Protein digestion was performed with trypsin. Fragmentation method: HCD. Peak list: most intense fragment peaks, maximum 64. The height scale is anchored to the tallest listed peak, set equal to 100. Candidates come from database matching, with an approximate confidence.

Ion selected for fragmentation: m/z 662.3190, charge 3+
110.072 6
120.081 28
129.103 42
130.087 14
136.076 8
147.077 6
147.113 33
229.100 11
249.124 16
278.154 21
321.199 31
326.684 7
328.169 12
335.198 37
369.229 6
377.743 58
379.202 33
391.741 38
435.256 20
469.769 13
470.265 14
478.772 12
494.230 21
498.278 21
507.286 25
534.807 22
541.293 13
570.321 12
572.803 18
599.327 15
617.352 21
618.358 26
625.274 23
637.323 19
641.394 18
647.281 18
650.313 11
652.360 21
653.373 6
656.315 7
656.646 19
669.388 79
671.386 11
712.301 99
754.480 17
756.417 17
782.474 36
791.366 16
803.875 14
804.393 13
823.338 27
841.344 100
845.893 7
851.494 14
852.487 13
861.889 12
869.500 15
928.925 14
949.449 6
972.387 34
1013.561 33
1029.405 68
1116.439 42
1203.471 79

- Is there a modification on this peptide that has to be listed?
  Yes, it has deamidation on Q12.

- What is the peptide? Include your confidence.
  KGRPMVISSGMQ[+0.9840]SMDTMK [secure, 99%]

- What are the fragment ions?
  841.344 y7
712.301 y6
669.388 b6
1203.471 y11
1029.405 y9
129.103 y1-H2O
1116.439 y10
391.741 b7 2+
335.198 b6 2+
782.474 b7
972.387 y8
147.113 y1
379.202 y3
1013.561 b10
823.338 y7-H2O
507.286 b10 2+
625.274 y5
498.278 b10-H2O 2+
278.154 y2
652.360 b6-NH3
494.230 y4
435.256 b8 2+
637.323 b12 2+
656.646 p-NH3 3+
572.803 b11 2+
641.394 a6
754.480 a7
869.500 b8
928.925 y17 2+
851.494 b8-H2O
803.875 b15 2+
130.087 y1-NH3
469.769 b9-H2O 2+
570.321 b5
478.772 b9 2+
328.169 internal PMV
229.100 internal PM
845.893 b16-NH3 2+
656.315 p-H2O 3+
326.684 b6-NH3 2+

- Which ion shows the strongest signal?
  It is y7 at m/z 841.344: the last 7 residues (QSMDTMK), charge 1+.

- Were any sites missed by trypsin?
  1, on the C-terminal side of K1.

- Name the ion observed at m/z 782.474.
  That peak, m/z 782.474, is b7: the first 7 residues (KGRPMVI), charge 1+.